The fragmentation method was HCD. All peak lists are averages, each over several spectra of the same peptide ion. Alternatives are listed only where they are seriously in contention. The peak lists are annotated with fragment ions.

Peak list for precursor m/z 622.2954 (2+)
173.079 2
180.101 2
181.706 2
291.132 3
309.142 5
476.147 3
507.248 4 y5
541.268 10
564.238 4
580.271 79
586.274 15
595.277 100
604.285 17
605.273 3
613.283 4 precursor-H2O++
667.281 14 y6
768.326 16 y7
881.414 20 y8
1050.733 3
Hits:
1. V[Hex]TITC[Carbamidomethyl]SASSR	0.90
Calculated mass: 1242.5762 Da
Matched intensity: 19%